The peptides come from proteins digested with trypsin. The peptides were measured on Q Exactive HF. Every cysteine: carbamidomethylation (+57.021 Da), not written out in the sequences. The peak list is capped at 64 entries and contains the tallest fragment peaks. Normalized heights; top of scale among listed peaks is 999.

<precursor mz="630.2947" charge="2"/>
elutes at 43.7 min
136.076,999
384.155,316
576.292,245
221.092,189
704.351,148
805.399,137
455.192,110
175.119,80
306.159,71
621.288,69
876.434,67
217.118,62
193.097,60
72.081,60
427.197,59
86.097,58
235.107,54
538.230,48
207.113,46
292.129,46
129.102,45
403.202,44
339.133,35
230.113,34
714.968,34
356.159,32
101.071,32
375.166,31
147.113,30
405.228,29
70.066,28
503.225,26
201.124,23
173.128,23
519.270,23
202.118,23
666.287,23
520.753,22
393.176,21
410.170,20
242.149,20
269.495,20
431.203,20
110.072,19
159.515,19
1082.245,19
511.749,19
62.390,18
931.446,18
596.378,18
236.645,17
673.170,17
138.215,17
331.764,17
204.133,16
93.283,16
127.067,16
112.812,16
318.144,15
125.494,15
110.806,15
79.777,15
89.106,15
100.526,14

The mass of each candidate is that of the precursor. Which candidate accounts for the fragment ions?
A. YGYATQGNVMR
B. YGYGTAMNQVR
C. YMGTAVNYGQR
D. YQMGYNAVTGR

YGYATQGNVMR, choice A.

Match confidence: confident, 99%
Peak annotations:
- 136.08: immonium Y
- 384.16: b3+
- 576.29: y5+
- 221.09: b2+
- 704.35: y6+
- 805.40: y7+
- 455.19: b4+
- 175.12: y1+
- 306.16: y2+
- 621.29: precursor-H2O++
- 876.43: y8+
- 193.10: a2+
- 72.08: immonium V
- 427.20: a4+
- 235.11: int YA
- 538.23: b5-H2O+
- 207.11: int YA-CO
- 292.13: int GYA
- 403.20: y7++
- 230.11: int TQ
- 356.16: a3+
- 101.07: immonium Q
- 405.23: y3+
- 519.27: y4+
- 202.12: int TQ-CO
- 666.29: b6-H2O+
- 393.18: int GYAT